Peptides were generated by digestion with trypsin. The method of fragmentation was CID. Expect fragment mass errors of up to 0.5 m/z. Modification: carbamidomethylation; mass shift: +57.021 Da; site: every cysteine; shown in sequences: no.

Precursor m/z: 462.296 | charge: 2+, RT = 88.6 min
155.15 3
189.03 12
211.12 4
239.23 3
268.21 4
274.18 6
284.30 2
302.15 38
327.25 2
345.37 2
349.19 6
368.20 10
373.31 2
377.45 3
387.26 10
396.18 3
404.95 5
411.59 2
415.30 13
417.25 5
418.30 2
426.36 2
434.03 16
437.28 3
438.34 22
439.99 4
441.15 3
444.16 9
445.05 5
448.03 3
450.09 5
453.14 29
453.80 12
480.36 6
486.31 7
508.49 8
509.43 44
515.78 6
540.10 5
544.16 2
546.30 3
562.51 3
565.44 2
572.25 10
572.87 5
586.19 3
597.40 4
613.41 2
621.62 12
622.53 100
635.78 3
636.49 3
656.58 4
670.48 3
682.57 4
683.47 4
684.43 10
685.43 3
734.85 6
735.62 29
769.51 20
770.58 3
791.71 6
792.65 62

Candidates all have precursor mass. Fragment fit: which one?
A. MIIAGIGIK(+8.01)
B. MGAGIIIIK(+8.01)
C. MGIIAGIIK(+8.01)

C: MGIIAGIIK(+8.01). b and y ions matched to peaks: 7 for A, 8 for B and 14 for C.

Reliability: 99%
Annotated peaks: 155.15 y1+; 189.03 b2+; 268.21 y2+; 274.18 a3+; 302.15 b3+; 368.20 y7++; 387.26 a4+; 415.30 b4+; 438.34 y4+; 453.14 precursor-H2O++; 486.31 b5+; 509.43 y5+; 622.53 y6+; 735.62 y7+; 769.51 b8+; 770.58 b8+ isotope; 792.65 y8+